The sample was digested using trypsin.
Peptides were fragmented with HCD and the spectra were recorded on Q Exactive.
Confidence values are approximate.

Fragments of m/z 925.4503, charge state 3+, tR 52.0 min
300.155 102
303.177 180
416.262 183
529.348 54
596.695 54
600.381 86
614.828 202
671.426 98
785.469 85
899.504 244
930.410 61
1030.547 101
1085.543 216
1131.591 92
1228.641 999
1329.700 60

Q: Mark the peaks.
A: 303.177 = y2 +QR | 416.262 = y3 +L | 529.348 = y4 +L | 600.381 = y5 +A | 671.426 = y6 +A | 785.469 = y7 +N | 899.504 = y8 +N | 1030.547 = y9 +M | 1131.591 = y10 +T | 1228.641 = y11 +P | 614.828 = y11^2+ | 1329.700 = y12 +T | 300.155 = b3 +LAD | 930.410 = b10

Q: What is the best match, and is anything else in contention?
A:
  LADANSDTAALSNSNTPTMNNAALLQR (confidence 0.99)

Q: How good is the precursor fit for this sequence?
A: Using the theoretical m/z of 925.4506, one obtains an error of -0.4 ppm.

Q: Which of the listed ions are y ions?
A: y2, y3, y4, y5, y6, y7, y8, y9, y10, y11 and y12.

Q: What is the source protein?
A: SMY2 homolog 2 (SYH1, Q02875), residues 16 to 42.

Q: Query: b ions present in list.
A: b3 and b10.